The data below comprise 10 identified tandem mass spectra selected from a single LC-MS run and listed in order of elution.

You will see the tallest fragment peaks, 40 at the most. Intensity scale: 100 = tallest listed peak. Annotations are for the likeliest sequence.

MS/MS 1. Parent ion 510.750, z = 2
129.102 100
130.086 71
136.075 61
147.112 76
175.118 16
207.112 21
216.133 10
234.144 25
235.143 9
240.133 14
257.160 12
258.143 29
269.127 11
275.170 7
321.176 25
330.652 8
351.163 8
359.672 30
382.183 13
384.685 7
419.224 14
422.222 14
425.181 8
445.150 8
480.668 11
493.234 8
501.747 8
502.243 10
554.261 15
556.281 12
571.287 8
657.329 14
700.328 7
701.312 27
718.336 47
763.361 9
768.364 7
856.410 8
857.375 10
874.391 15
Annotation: {"129.10": "y1-H2O", "147.11": "y1", "130.09": "y1-NH3", "136.08": "imm(Y)", "207.11": "a2", "419.22": "y5", "657.33": "y7", "556.28": "y6", "768.36": "y8-NH3", "384.69": "y8-NH3 2+"}
Leading candidate: YAQTHGTGGK picked at isotope +1
Posterior probability: 0.99
Modified residues: none | Explained intensity: 47% | Protein: Methionine synthase (Mtr, A6H5Y3) | Position in protein: 637-646 | Organism: Mus musculus | Precursor neutral mass: 1019.485 Da (M+1 peak)

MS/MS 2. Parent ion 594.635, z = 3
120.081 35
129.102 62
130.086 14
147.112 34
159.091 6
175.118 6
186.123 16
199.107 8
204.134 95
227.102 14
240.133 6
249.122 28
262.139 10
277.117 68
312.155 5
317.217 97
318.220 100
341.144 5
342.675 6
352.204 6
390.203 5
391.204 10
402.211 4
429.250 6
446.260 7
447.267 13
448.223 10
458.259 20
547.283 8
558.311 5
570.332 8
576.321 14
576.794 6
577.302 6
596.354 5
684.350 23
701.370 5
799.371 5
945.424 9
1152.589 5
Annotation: {"129.10": "y1-H2O", "147.11": "y1", "684.35": "y6", "458.26": "y4", "130.09": "y1-NH3", "262.14": "y2", "199.11": "b2-NH3", "159.09": "imm(W)", "342.68": "y6 2+", "576.79": "y10 2+", "1152.59": "y10", "402.21": "b3"}
Leading candidate: KSWPEPDQKPEPVDK picked at isotope +2
Posterior probability: 0.90
Modified residues: none | Explained intensity: 25% | Protein: Ubiquitin-like protein 7 (Ubl7, Q91W67) | Position in protein: 92-106 | Organism: Mus musculus | Precursor neutral mass: 1780.883 Da (M+2 peak)

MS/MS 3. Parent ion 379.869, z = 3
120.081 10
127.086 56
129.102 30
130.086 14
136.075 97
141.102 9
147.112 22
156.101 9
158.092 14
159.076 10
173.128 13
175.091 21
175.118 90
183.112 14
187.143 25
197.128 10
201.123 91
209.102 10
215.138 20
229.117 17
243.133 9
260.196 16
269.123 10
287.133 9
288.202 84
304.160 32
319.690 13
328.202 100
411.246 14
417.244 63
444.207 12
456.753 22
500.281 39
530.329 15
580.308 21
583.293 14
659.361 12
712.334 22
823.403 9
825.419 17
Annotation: {"136.08": "imm(Y)", "201.12": "b2", "175.12": "y1", "288.20": "y2", "417.24": "y3", "580.31": "y4", "215.14": "int EL-CO", "229.12": "int ID", "183.11": "b2-H2O", "158.09": "y1-NH3", "173.13": "a2", "243.13": "int EL"}
Leading candidate: SIIDQYELR picked at isotope +1
Posterior probability: 0.99
Modified residues: none | Explained intensity: 48% | Protein: Beta-taxilin (Txlnb, Q8VBT1) | Position in protein: 287-295 | Organism: Mus musculus | Precursor neutral mass: 1136.585 Da (M+1 peak)

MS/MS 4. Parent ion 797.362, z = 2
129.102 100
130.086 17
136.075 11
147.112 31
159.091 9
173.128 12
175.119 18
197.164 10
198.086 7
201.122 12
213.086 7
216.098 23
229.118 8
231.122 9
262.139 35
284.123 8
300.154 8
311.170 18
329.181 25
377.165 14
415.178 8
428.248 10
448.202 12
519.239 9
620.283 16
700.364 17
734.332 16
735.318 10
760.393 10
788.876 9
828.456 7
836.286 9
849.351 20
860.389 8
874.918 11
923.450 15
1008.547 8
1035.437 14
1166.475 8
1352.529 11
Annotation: {"129.10": "y1-H2O", "262.14": "y2", "147.11": "y1", "849.35": "y8", "130.09": "y1-NH3", "734.33": "y7", "620.28": "y6", "1035.44": "y9", "377.17": "y3", "448.20": "y4", "1352.53": "y12", "428.25": "b4", "519.24": "y5", "159.09": "imm(W)", "300.15": "int LGE", "1166.48": "y10", "860.39": "b7"}
Leading candidate: KLGEMWN(+0.98)NTAADDK
Posterior probability: 0.95
Lower-ranked matches: KLGEMWNN(+0.98)TAADDK 0.05
The site of the modification is ambiguous.
Modified residues: deamidation on N7 | Explained intensity: 55% | Precursor neutral mass: 1592.709 Da

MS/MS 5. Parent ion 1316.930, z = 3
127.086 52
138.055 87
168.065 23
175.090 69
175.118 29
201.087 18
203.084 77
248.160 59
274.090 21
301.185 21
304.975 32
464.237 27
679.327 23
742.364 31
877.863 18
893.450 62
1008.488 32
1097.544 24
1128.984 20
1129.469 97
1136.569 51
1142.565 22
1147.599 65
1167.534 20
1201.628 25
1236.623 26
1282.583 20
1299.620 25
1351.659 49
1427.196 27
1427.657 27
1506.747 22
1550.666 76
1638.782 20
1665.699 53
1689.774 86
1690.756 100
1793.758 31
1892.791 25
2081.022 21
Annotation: {"203.08": "b2", "175.09": "a2", "893.45": "y8", "248.16": "y2", "1136.57": "y10", "1008.49": "y9", "464.24": "y4", "1427.20": "y24 2+", "1097.54": "y19 2+", "679.33": "y6", "1506.75": "y13", "2081.02": "y18", "877.86": "b16 2+"}
Leading candidate: AMETSTQSSGDHQEQHISVQEMQELKDTLSQSETK picked at isotope +1
Posterior probability: 0.90
Modified residues: none | Explained intensity: 32% | Protein: Nucleoprotein TPR (Tpr, F6ZDS4) | Position in protein: 1529-1563 | Organism: Mus musculus | Precursor neutral mass: 3947.768 Da (M+1 peak)

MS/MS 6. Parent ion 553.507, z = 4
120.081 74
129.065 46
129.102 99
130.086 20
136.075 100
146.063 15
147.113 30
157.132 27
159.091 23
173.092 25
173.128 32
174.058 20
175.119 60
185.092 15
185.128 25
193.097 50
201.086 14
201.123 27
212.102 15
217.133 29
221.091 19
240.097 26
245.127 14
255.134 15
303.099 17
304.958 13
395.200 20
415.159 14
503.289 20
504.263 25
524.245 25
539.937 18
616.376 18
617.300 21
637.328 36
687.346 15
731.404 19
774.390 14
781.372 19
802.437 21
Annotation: {"136.08": "imm(Y)", "120.08": "imm(F)", "175.12": "y1", "637.33": "y5", "240.10": "b2-H2O", "524.25": "y4", "395.20": "y3", "539.94": "y13 3+", "687.35": "y11 2+", "774.39": "y6"}
Leading candidate: EQGYDPFKEDLNHLEGYR picked at isotope +1
Posterior probability: 0.90
Modified residues: none | Explained intensity: 34% | Protein: Nucleotide triphosphate diphosphatase NUDT15 (Nudt15, Q8BG93) | Position in protein: 142-159 | Organism: Mus musculus | Precursor neutral mass: 2209.999 Da (M+1 peak)

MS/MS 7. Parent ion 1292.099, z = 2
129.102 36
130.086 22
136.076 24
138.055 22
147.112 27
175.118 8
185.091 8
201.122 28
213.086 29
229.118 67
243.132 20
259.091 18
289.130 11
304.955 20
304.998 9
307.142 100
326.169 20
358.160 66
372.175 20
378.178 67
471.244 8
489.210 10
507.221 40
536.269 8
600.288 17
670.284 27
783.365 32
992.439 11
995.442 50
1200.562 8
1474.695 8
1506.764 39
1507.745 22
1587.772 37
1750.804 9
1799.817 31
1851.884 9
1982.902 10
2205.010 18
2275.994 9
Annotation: {"307.14": "y2", "229.12": "b2", "378.18": "y3", "358.16": "b3", "995.44": "y8", "507.22": "y4", "1506.76": "y12", "1587.77": "b13", "129.10": "y1-H2O", "783.37": "y6", "1799.82": "b15", "213.09": "int PD", "201.12": "a2", "147.11": "y1", "670.28": "y5", "136.08": "imm(Y)", "130.09": "y1-NH3", "372.18": "int EEL", "243.13": "int EL", "326.17": "int PDL", "2205.01": "b18", "259.09": "int EE", "600.29": "b5", "289.13": "y2-H2O", "1982.90": "y16", "489.21": "y4-H2O", "1750.80": "y14", "1851.88": "y15", "471.24": "b4", "185.09": "int PD-CO"}
Leading candidate: VEELEMTEDIRLEPDLYEAC(+57.02)K picked at isotope +1
Posterior probability: 0.99
Modified residues: carbamidomethylation on C20 | Explained intensity: 88% | Protein: Golgi apparatus protein 1 (Glg1, Q61543) | Position in protein: 803-823 | Organism: Mus musculus | Precursor neutral mass: 2582.183 Da (M+1 peak)

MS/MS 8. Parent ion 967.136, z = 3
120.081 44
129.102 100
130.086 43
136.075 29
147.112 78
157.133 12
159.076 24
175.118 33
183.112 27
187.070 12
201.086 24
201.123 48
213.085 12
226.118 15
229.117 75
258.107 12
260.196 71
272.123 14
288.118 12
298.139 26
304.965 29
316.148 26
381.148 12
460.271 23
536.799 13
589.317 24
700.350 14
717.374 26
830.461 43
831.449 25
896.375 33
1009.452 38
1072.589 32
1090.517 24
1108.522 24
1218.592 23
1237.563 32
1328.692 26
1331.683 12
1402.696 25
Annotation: {"129.10": "y1-H2O", "147.11": "y1", "229.12": "b2", "260.20": "y2", "201.12": "a2", "130.09": "y1-NH3", "830.46": "y7", "1009.45": "b9", "896.38": "b8", "1072.59": "y9", "1237.56": "b11", "316.15": "b3", "298.14": "b3-H2O", "717.37": "y6", "159.08": "int SA", "201.09": "int AE", "1090.52": "b10-H2O", "589.32": "y5", "1108.52": "b10", "460.27": "y4", "700.35": "y6-NH3", "536.80": "y9 2+", "288.12": "int SAE", "381.15": "int DQH", "258.11": "int QE"}
Leading candidate: LDSAEDQHLVEMEDTLNKLQEAEIK picked at isotope +1
Posterior probability: 0.99
Modified residues: none | Explained intensity: 72% | Protein: CAP-Gly domain-containing linker protein 1 (Clip1, Q922J3) | Position in protein: 670-694 | Organism: Mus musculus | Precursor neutral mass: 2898.386 Da (M+1 peak)

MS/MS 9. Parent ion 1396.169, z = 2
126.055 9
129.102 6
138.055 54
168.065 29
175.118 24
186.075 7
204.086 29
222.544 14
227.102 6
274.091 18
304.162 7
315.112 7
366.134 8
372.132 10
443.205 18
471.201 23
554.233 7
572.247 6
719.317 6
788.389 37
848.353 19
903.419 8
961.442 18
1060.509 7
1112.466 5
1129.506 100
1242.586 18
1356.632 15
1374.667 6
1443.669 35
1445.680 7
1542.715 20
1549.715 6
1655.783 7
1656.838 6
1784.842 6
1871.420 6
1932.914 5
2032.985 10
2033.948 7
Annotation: {"1129.51": "y10", "788.39": "y7", "1443.67": "y13", "175.12": "y1", "471.20": "int PGC(+57.02)GV", "1542.72": "y14", "1242.59": "y11", "1356.63": "y12", "372.13": "int PGC(+57.02)G", "2032.99": "y18", "903.42": "y8", "315.11": "int PGC(+57.02)", "304.16": "y2", "1784.84": "y16", "572.25": "int PGC(+57.02)GVT", "227.10": "int PE", "1112.47": "y10-NH3"}
Leading candidate: SSIPGC(+57.02)GVTFEIVSNIPEDAQGVEER picked at isotope +1
Posterior probability: 0.90
Modified residues: carbamidomethylation on C6 | Explained intensity: 53% | Protein: Kinesin family member 13B (Kif13b, A0A286YCV9) | Position in protein: 1292-1317 | Organism: Mus musculus | Precursor neutral mass: 2790.323 Da (M+1 peak)

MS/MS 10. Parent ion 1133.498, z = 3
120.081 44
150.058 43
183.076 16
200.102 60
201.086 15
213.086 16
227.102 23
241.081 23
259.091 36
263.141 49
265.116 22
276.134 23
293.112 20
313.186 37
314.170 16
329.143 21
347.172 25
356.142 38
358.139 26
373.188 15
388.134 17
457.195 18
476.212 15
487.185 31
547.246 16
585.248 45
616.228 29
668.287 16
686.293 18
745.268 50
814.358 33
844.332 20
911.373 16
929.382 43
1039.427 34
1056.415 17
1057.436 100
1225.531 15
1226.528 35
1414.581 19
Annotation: {"1057.44": "b9", "200.10": "int QA", "745.27": "int PMEEEE", "263.14": "y2", "585.25": "b5", "120.08": "imm(F)", "150.06": "y1", "929.38": "b8", "356.14": "b3", "313.19": "int IAQ", "259.09": "int EE", "1039.43": "b9-H2O", "814.36": "b7", "487.19": "int PMEE", "616.23": "int PMEEE", "358.14": "int PME", "347.17": "int AFQ", "227.10": "b2", "241.08": "int EE-H2O", "276.13": "int FQ", "329.14": "int QAE", "1414.58": "b12", "457.20": "b4", "686.29": "b6", "388.13": "int EEE", "911.37": "b8-H2O", "183.08": "int AE-H2O", "668.29": "b6-H2O", "314.17": "int AEI", "476.21": "int FQAE", "201.09": "int AE", "373.19": "y3-H2O"}
Leading candidate: PEETQTQDQPMEEEEVETFAFQAEIAQLM
Posterior probability: 0.90
Modified residues: none | Explained intensity: 86% | Protein: Heat shock protein HSP 90-alpha (Hsp90aa1, P07901) | Position in protein: 2-30 | Organism: Mus musculus | Precursor neutral mass: 3397.472 Da | Cleavage: one end was not made by the enzyme

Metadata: Origin (species): Mus musculus. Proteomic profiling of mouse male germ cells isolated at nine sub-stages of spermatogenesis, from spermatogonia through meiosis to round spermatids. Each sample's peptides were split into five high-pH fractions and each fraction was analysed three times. Sample conditions: material: male germ cells; fraction: fraction 1. Protein cleavage by trypsin. Note that the data were acquired on Q Exactive HF with HCD fragmentation.